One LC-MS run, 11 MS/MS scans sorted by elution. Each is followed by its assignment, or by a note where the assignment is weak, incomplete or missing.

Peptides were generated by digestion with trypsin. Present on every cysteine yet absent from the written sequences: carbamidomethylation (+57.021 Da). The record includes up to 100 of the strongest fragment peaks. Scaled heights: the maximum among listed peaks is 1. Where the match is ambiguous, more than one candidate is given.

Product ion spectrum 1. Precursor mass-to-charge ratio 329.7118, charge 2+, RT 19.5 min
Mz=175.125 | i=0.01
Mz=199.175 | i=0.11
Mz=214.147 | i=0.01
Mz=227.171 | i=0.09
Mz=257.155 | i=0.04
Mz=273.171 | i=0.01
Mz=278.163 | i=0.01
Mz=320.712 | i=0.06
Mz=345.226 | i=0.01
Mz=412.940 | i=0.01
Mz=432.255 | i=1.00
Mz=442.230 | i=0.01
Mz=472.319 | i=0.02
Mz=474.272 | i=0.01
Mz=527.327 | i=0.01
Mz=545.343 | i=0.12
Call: LLAAIAS, 0.55; or LLAALAS, 0.15
Leucine and isoleucine cannot be told apart here.
Precursor neutral mass: 657.409 Da
Peaks accounted for (best match):
mz,ion
199.18,a_2
227.17,b_2
320.71,parent-H2O 2+
432.26,y_5
527.33,y_6-H2O
545.34,y_6

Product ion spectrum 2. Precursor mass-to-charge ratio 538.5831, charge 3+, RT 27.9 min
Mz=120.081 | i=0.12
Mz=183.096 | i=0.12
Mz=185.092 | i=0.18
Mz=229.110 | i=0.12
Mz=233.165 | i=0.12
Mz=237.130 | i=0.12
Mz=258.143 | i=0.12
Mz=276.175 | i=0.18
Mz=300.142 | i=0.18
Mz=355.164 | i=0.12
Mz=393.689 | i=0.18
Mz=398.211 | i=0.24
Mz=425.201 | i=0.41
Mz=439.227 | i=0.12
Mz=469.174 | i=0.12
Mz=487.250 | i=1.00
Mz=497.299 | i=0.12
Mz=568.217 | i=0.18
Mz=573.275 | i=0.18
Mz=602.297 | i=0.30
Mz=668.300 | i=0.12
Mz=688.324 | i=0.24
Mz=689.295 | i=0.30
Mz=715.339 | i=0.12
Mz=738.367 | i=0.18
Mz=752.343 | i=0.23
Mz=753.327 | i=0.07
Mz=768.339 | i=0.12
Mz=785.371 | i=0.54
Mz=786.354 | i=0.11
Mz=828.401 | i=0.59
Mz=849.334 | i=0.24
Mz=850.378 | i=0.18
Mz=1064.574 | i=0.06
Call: LFHVSEDPSDPNEK, 0.90
Precursor neutral mass: 1612.727 Da; Order not fixed by the main ion series: L1-H3, S5-D7, P11-K14
Peaks accounted for:
mz,ion
120.08,immonium F
185.09,int PS
233.17,a_2
258.14,y_2-H2O
393.69,y_7 2+
398.21,b_3
487.25,y_4
497.30,b_4
602.30,y_5
668.30,y_12-H2O 2+
689.30,y_6
768.34,y_7-H2O
786.35,y_7
828.40,b_7

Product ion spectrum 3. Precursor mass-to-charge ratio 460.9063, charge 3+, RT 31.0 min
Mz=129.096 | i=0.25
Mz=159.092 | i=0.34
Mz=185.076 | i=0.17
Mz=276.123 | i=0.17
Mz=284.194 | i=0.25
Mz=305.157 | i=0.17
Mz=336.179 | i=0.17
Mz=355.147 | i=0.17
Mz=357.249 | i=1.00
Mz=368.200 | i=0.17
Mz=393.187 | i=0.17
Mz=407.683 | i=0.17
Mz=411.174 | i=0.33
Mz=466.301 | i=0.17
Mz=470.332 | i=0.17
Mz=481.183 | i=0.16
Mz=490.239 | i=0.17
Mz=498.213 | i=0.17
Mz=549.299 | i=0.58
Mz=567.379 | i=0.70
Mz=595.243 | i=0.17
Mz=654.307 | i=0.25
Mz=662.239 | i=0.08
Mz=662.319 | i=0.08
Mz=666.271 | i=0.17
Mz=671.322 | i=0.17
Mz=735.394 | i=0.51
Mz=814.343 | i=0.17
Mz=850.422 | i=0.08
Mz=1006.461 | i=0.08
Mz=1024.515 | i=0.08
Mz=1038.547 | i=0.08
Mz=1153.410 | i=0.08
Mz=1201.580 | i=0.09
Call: CLHSVGCPLPLK, 0.99
Precursor neutral mass: 1379.697 Da; Order not fixed by the main ion series: C1-H3, V5-G6, P10-K12
Peaks accounted for:
mz,ion
284.19,y_5 2+
357.25,y_3
407.68,b_7 2+
411.17,b_3
470.33,y_4
498.21,b_4
567.38,y_5
654.31,b_6
814.34,b_7
1006.46,b_9-H2O

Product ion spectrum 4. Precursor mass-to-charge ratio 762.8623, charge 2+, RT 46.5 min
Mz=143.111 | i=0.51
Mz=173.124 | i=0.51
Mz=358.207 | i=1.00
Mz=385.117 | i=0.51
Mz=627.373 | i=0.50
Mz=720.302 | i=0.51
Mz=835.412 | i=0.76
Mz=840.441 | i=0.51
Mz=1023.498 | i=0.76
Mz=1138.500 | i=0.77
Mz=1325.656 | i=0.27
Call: VTWDSTFCAVNPK, 0.90
Precursor neutral mass: 1523.710 Da; Order not fixed by the main ion series: V1-W3, S5-T6, F7-V10, N11-K13
Peaks accounted for:
mz,ion
173.12,a_2
358.21,y_3
835.41,y_7
1023.50,y_9
1138.50,y_10

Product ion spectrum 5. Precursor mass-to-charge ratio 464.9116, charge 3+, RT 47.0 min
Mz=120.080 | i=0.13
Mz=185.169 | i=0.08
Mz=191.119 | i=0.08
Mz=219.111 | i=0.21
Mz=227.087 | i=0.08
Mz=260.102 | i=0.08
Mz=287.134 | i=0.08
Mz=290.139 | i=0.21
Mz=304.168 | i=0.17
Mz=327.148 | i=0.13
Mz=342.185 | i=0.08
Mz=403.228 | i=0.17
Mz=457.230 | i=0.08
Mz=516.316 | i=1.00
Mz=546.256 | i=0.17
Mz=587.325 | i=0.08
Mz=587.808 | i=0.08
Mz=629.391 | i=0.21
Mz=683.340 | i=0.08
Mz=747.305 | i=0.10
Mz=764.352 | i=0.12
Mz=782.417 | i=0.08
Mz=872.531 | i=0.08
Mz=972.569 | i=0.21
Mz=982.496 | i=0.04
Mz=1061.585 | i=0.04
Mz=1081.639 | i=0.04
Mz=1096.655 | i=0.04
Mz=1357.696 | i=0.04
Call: AFAMTNQILVER, 0.99
Precursor neutral mass: 1391.713 Da; Order not fixed by the main ion series: A1-F2, T5-Q7, E11-R12
Peaks accounted for:
mz,ion
120.08,immonium F
191.12,a_2
219.11,b_2
287.13,y_2-NH3
290.14,b_3
304.17,y_2
403.23,y_3
516.32,y_4
587.81,y_10 2+
629.39,y_5
747.31,b_7-NH3
764.35,b_7
972.57,y_8

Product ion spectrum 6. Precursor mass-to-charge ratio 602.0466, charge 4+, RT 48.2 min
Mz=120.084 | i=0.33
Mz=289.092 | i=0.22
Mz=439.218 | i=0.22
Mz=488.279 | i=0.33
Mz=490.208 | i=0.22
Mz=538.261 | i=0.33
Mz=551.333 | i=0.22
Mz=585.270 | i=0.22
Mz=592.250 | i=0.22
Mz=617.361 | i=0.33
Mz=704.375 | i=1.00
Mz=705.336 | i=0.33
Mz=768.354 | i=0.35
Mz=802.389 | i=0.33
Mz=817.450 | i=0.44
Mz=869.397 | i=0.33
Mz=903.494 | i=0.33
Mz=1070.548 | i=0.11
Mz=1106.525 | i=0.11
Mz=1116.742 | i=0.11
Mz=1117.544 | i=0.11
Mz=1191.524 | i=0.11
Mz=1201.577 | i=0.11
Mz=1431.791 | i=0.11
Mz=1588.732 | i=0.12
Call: FLHDPSATQGFVGCALSSNIQR, 0.90
Precursor neutral mass: 2404.157 Da; Order not fixed by the main ion series: F1-A7, Q9-F11, V12-A15, S18-R22
Peaks accounted for:
mz,ion
120.08,immonium F
617.36,y_5
704.38,y_6
768.35,b_7
802.39,parent 3+
817.45,y_7
869.40,b_8
1201.58,b_11
1588.73,b_15

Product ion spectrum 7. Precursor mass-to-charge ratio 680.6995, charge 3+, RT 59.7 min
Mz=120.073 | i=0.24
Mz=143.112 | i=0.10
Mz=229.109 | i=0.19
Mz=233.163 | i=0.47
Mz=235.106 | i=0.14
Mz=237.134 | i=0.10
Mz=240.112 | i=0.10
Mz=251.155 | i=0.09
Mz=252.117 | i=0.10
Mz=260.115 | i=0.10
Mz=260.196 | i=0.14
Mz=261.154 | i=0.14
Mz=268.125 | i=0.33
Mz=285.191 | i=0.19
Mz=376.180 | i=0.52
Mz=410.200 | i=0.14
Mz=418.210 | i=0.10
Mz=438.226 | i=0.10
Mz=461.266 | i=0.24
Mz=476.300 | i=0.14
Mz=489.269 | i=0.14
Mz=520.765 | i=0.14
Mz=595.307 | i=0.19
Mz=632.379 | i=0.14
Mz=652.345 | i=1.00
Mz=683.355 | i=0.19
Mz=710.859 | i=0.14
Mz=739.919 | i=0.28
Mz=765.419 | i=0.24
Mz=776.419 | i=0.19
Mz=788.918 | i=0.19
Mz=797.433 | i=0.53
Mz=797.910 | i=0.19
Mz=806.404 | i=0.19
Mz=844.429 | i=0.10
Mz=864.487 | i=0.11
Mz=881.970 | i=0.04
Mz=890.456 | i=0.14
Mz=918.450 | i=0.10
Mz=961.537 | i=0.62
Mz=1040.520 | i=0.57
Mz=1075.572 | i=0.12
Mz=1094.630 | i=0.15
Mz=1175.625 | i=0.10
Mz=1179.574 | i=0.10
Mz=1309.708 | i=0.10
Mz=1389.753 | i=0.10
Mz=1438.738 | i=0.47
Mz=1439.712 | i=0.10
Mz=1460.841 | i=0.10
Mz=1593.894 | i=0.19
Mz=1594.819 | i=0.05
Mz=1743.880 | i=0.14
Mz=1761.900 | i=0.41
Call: FIDLLPTSLPHAVTCDIK, 0.90
Precursor neutral mass: 2039.077 Da; Order not fixed by the main ion series: F1-I2, P6-L9, P10-H11, A12-T14, C15-D16, I17-K18
Peaks accounted for:
mz,ion
233.16,a_2
260.20,y_2
261.15,b_2
268.13,y_4 2+
376.18,b_3
489.27,b_4
520.77,y_9 2+
710.86,y_13-H2O 2+
776.42,y_14 2+
806.40,y_7
881.97,b_16-H2O 2+
890.46,y_16 2+
1040.52,y_9
1438.74,y_13
1761.90,y_16-H2O
Further peaks fit a co-eluting peptide: KRPIHLSFDVDGLDPAFTPATGTPVLGGLSYR/5 at m/z 680.36, with y_6 652.35, y_7 765.42, y_8 864.49, y_9 961.54

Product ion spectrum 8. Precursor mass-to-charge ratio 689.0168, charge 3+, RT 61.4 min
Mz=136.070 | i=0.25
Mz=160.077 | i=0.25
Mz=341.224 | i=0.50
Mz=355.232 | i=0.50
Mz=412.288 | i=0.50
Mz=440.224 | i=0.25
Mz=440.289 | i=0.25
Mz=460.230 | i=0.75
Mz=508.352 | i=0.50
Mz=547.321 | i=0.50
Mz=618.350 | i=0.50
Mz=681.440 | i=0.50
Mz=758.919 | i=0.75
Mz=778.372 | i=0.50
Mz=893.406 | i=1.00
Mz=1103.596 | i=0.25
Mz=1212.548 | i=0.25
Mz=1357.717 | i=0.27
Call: GAVIVLGAGDTAFDCATSALR, 0.90
Precursor neutral mass: 2064.029 Da; Order not fixed by the main ion series: G1-I4, L6-A8, G9-D10, T11-F13, T17-R21
Peaks accounted for:
mz,ion
341.22,b_4
412.29,a_5
440.29,b_5
547.32,y_5
618.35,y_6
681.44,b_8
778.37,y_7
893.41,y_8
1212.55,y_11

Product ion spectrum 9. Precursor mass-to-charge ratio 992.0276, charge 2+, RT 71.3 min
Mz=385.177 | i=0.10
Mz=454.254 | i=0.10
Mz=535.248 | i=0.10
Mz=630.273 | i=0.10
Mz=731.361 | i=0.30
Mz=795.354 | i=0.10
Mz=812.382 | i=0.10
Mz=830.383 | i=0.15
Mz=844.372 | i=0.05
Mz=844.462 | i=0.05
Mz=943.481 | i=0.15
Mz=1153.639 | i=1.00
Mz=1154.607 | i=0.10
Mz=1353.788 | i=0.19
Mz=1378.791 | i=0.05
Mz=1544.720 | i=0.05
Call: DGVINMSIPIVLPVSADDK, 0.90
Precursor neutral mass: 1982.041 Da; Order not fixed by the main ion series: D1-M6, S7-I8, P9-I10, P13-V14, S15-K19
Peaks accounted for:
mz,ion
535.25,y_5
630.27,b_6
731.36,y_7
812.38,b_8-H2O
830.38,b_8
844.46,y_8
943.48,y_9
1153.64,y_11
1353.79,y_13

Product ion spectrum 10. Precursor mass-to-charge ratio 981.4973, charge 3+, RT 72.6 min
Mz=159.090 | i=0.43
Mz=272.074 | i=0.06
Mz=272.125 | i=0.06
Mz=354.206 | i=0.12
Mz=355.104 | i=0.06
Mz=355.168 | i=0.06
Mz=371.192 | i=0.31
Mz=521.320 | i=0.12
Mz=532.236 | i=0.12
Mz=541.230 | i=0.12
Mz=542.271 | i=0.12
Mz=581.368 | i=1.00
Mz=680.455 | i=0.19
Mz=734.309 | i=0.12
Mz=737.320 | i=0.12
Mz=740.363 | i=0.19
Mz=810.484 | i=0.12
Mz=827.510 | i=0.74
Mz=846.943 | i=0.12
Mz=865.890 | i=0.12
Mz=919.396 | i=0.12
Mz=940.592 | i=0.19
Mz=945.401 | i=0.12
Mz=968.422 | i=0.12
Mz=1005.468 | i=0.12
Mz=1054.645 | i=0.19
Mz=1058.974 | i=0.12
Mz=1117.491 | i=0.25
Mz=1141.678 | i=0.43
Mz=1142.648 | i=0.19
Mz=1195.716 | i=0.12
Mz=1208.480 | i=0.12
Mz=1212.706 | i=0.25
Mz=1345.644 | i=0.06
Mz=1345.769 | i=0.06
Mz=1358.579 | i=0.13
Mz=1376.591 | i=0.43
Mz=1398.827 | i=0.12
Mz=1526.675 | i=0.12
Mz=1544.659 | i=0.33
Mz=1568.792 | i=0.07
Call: APSDSGPGTSFLGSDPAWASNLFVPLPVR, 0.90
Precursor neutral mass: 2941.470 Da; Order not fixed by the main ion series: A1-L12, G13-D15, P16-A17, P25-R29
Peaks accounted for:
mz,ion
159.09,immonium W
354.21,y_3-NH3
541.23,int PSDSGP
581.37,y_5
680.46,y_6
810.48,y_7-NH3
827.51,y_7
940.59,y_8
1054.65,y_9
1117.49,b_12
1141.68,y_10
1195.72,y_11-NH3
1212.71,y_11
1358.58,b_15-H2O
1376.59,b_15
1398.83,y_12
1526.68,b_17-H2O
1544.66,b_17

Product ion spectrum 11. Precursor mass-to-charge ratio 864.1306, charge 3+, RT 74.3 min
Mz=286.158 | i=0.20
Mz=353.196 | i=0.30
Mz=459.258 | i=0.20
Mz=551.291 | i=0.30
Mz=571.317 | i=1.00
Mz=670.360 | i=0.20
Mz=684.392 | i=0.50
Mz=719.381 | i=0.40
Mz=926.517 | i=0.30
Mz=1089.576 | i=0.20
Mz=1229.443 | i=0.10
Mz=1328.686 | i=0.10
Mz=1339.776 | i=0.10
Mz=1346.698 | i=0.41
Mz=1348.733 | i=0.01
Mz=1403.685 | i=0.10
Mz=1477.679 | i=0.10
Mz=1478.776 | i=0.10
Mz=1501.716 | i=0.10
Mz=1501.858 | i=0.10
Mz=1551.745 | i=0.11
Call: GLPPWPQLNQLEQYLEIGLEPR, 0.90
Precursor neutral mass: 2589.370 Da; Order not fixed by the main ion series: G1-W5, P6-L11, E12-Q13, L15-E16, G18-R22
Peaks accounted for:
mz,ion
286.16,y_5 2+
551.29,b_5
571.32,y_5
684.39,y_6
719.38,int PPWPQL
926.52,y_8
1089.58,y_9
1328.69,y_11-H2O
1346.70,y_11